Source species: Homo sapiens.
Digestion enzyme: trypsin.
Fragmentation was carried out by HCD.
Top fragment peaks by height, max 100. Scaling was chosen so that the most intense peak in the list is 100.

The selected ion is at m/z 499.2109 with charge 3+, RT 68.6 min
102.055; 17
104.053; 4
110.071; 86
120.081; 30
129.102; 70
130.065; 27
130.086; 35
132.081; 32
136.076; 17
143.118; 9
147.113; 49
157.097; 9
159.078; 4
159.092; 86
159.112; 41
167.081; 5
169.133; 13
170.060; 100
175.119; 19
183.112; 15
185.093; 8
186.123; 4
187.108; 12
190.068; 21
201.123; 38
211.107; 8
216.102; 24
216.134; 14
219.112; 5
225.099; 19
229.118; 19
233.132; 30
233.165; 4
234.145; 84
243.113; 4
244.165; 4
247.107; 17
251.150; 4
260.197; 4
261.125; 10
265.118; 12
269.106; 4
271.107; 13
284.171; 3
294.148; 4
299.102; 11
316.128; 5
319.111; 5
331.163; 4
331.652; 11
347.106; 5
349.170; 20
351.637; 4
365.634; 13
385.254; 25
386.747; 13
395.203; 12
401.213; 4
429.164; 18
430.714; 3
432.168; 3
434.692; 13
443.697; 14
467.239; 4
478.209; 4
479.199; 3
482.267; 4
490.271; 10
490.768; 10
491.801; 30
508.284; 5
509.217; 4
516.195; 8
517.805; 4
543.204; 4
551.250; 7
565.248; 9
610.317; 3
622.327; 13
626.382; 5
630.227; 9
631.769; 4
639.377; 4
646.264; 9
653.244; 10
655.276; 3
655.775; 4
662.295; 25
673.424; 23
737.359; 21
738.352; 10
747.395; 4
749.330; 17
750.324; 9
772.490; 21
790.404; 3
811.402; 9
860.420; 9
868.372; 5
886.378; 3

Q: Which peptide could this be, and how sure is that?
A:
  WEYMHSPSEN[+0.9840]SK - 99%

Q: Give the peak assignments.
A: 147.113: y(1), 234.145: y(2), 349.170: y(3), 478.209: y(4), 565.248: y(5), 662.295: y(6), 331.652: y(6)^2, 749.330: y(7), 886.378: y(8), 443.697: y(8)^2, 509.217: y(9)^2, 655.276: y(11)^2, 316.128: b(2), 129.102: y(1)-H2O, 130.086: y(1)-NH3, 216.134: y(2)-H2O, 331.163: y(3)-H2O, 868.372: y(8)-H2O, 434.692: y(8)-H2O^2, 646.264: y(11)-H2O^2, 432.168: int YMH, 516.195: int PSEN[+0.9840]S, 102.055: imm E, 104.053: imm M, 110.071: imm H, 136.076: imm Y, 159.092: imm W, 655.775: y(11)^2 13C

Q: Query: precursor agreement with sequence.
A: Calculated m/z: 499.2101; error: +1.6 ppm.

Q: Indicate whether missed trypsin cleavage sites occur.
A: Zero.